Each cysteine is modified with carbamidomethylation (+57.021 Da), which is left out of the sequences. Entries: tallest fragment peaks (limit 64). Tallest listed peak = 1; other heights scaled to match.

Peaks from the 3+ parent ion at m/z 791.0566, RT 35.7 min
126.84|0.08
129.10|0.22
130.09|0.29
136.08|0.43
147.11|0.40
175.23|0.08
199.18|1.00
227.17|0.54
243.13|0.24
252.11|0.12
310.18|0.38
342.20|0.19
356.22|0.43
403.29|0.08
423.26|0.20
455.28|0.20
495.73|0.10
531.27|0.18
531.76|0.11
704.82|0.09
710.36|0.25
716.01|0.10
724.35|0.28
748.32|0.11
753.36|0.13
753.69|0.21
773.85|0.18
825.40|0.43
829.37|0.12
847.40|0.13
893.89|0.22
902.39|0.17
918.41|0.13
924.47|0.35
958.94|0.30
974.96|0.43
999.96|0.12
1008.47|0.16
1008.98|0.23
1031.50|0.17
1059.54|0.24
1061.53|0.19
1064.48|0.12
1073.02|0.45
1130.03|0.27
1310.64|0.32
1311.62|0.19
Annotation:
129.10  y1-H2O+
130.09  y1-NH3+
136.08  imm(Y)
147.11  y1+
199.18  a2+
227.17  b2+
243.13  internal LE
252.11  internal NH
310.18  y2+
342.20  internal LEV
356.22  b3+
423.26  y3+
455.28  b4+
531.27  y9++
724.35  b12++
753.36  y19+++
753.69  y19+++ 13C
773.85  y13++
825.40  y7+
829.37  y14-H2O++
893.89  y15-NH3++
902.39  y15++
924.47  y8+
958.94  y16++
974.96  b17++
999.96  y17-NH3++
1008.47  y17++
1008.98  y17++ 13C
1031.50  b18++
1059.54  b9+
1061.53  y9+
1064.48  y18-NH3++
1073.02  y18++
1310.64  b11+
Possible identities:
1. ILEVLQEPDNHHVSAEDLYK with a sodium ion in place of a proton (+21.982 Da); the site is not settled | 0.90
Source protein: Ferric uptake regulation protein (fur, P0A9B1)
Species: Escherichia coli

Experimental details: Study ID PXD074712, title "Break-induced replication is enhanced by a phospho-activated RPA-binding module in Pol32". The study covers Escherichia coli and Saccharomyces cerevisiae. Recorded for this sample: material: recombinant Trx-Pol32 RBM (aa 248-264) fusion protein expressed in E. coli; treatment: in vitro kinase reaction with TAP-tagged Cdc7. The protease used was trypsin. Recorded with HCD fragmentation (instrument: Orbitrap Exploris 480).